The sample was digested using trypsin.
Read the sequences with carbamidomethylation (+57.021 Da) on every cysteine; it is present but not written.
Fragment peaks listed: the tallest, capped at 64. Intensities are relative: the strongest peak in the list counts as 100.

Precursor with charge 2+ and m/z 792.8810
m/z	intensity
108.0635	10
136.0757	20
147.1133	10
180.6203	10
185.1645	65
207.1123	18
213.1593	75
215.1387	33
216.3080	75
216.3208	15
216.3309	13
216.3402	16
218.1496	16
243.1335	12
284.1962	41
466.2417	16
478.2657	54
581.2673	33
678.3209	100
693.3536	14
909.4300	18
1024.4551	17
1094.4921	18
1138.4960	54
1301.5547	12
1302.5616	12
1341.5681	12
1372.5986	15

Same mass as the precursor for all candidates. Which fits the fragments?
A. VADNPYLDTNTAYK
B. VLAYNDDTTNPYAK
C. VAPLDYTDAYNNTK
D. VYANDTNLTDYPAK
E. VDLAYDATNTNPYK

Answer: B (VLAYNDDTTNPYAK). Ion types: b and y; matched: 1 for A, 11 for B, 1 for C, 3 for D and 1 for E.

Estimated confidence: 99%
Annotation: [(136.0757, "Y immonium"), (147.1133, "y1"), (185.1645, "a2"), (213.1593, "b2"), (218.1496, "y2"), (284.1962, "b3"), (478.2657, "y4"), (693.3536, "y6"), (909.4300, "y8"), (1024.4551, "y9"), (1138.4960, "y10"), (1301.5547, "y11"), (1302.5616, "y11 iso1"), (1372.5986, "y12")]